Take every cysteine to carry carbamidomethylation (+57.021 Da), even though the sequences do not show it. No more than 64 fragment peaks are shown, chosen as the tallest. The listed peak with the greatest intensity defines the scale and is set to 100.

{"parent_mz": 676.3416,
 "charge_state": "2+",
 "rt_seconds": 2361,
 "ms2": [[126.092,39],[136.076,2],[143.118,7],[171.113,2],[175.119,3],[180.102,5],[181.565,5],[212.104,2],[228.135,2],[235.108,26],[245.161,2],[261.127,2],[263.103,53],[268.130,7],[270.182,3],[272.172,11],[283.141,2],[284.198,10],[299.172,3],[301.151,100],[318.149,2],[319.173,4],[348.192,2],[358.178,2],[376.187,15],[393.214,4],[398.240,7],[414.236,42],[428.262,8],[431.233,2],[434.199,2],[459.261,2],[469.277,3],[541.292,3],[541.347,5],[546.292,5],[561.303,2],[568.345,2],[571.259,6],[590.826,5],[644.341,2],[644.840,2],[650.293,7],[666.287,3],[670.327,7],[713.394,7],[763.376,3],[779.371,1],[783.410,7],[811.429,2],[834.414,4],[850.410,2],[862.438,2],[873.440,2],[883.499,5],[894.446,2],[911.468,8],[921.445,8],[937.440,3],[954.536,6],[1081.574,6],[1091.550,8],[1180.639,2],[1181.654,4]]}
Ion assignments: 175.119 (y1 +R), 650.293 (y6), 763.376 (y7 +I), 834.414 (y8 +A), 921.445 (y9 +S), 1091.550 (y10 +K(+42.01)), 261.127 (b2 +LM(+15.99)), 431.233 (b3 +K(+42.01)), 644.341 (prec-CH4SO^2), 126.092 (imm(K(ac)-NH3)), 143.118 (imm(K(ac))), 644.840 (prec-CH4SO^2 isotope)
Proposed peptide: LM(+15.99)K(+42.01)SAIGEGMTR 90%
Modifications: oxidation on M2 and acetylation on K3; Mass error: +3.8 ppm; Intensity explained: 17%; Protein match: V-type proton ATPase subunit B (VMA2, P16140); Measured neutral mass: 1350.669 Da; Order taken from the database: L1-M2, G7-T11

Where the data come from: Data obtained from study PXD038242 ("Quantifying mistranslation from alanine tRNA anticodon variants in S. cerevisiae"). The sample material stems from Saccharomyces cerevisiae. Sample details: material: cells; medium: medium lacking leucine and uracil. Digestion of the proteins employed trypsin. Fragmentation was carried out by HCD, with Orbitrap Eclipse as the instrument.